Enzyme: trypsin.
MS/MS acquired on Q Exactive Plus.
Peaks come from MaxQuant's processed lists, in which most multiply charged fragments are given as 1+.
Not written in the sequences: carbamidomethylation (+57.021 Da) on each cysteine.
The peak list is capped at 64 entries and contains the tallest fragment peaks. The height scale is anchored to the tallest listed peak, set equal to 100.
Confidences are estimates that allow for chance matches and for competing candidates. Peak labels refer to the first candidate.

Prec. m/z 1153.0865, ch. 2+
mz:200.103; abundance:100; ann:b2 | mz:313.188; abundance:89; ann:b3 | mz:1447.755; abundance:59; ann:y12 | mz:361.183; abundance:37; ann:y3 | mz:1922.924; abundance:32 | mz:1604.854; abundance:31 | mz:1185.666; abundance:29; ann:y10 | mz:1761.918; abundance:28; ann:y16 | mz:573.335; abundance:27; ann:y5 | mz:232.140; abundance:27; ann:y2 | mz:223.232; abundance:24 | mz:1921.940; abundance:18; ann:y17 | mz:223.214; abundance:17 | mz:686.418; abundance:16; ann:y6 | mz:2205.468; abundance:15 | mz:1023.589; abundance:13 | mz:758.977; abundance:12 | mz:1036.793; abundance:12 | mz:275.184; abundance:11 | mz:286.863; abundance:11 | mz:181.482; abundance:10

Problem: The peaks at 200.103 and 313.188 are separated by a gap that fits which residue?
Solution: The match is leucine or isoleucine (L/I): gap 113.085, residue mass 113.084.

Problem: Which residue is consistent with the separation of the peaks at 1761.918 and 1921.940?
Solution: That is a gap of 160.022, so it matches cysteine (C) with carbamidomethylation (residue mass 160.031).

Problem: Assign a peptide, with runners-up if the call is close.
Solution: AQLACGTGVFDAEWIILVEGR
Assignment confidence: confident, 99%

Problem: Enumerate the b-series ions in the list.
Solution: b2 and b3.

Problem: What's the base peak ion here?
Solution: m/z 200.103 is identified as b2, representing the first 2 residues (AQ), charge 1+.

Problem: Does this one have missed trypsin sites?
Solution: Count: 0.

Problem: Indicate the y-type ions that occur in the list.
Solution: y2, y3, y5, y6, y10, y12, y16 and y17.